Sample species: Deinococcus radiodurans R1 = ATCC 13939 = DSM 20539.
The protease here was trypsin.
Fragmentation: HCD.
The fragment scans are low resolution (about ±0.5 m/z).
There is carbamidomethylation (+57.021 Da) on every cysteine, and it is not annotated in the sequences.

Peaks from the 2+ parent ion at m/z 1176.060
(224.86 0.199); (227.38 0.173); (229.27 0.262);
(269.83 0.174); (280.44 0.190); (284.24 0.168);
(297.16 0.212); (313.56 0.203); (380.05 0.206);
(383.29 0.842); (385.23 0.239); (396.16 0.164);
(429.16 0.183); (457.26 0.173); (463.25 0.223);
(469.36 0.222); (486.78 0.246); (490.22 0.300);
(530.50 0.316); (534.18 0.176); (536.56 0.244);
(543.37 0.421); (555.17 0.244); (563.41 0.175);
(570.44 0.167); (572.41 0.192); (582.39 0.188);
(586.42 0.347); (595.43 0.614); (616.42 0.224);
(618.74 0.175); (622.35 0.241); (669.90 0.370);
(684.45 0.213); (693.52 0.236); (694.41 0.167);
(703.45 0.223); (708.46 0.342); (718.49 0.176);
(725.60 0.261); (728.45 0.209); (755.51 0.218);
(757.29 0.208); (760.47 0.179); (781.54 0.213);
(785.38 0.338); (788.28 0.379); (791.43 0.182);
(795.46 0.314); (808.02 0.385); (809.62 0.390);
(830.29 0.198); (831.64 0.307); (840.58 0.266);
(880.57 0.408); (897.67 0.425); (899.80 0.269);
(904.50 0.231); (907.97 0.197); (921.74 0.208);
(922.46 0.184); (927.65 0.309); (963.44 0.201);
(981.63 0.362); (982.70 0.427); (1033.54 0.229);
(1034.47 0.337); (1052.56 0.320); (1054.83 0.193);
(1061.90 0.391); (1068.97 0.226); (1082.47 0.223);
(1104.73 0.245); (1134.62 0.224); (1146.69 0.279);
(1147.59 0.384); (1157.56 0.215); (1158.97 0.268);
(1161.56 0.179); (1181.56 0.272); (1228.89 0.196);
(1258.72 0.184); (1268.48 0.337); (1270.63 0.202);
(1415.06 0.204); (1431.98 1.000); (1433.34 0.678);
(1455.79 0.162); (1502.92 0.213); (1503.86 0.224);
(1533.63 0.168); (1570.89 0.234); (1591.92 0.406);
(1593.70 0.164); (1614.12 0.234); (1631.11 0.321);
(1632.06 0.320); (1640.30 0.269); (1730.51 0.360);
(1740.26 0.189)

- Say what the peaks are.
  y3	383.29
y5	595.43
y6	708.46
y7	809.62
y8	880.57
y9	981.63
y10	1052.56
y11	1181.56
y12	1268.48
y13	1431.98
y14	1502.92
y15	1631.11
b5	622.35
y2-NH3	229.27
y7-H2O	791.43
b6-H2O	703.45
a6	693.52
y14 M+1	1503.86
y15 M+1	1632.06

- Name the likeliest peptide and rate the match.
  LTYDEVQAYSEATATLPDHAR [0.99]

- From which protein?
  Ribonuclease R (rnr, Q9RXG0), residues 377 to 397.

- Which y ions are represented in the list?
  y3, y5, y6, y7, y8, y9, y10, y11, y12, y13, y14 and y15.

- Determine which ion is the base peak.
  m/z 1431.98, ion y13, the last 13 residues (YSEATATLPDHAR), charge 1+.

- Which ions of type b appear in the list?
  b5.